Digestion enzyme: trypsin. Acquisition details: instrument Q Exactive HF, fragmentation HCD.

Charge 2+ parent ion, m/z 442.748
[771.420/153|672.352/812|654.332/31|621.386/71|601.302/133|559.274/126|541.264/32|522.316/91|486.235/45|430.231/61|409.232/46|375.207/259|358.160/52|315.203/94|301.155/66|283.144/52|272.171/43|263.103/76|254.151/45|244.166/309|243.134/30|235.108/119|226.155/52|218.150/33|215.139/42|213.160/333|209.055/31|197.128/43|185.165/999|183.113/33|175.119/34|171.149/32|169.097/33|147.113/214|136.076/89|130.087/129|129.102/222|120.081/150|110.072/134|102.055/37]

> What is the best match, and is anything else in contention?
LVAPEPMK (98%)

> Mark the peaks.
185.165 (a2), 213.160 (b2), 375.207 (y3), 129.102 (y1-H2O), 147.113 (y1), 601.302 (y5), 130.087 (y1-NH3), 301.155 (y5²⁺), 486.235 (y4-H2O), 102.055 (immonium E), 169.097 (internal AP), 654.332 (y6-H2O)

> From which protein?
N-terminal EF-hand calcium-binding protein 2 (Necab2, Q91ZP9), residues 230 to 237.

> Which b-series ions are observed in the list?
b2.

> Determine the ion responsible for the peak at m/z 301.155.
What appears at m/z 301.155 is y5²⁺, namely the last 5 residues (PEPMK), charge 2+.

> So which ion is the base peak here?
Peak m/z 185.165 -> a2: the first 2 residues (LV), charge 1+, minus CO.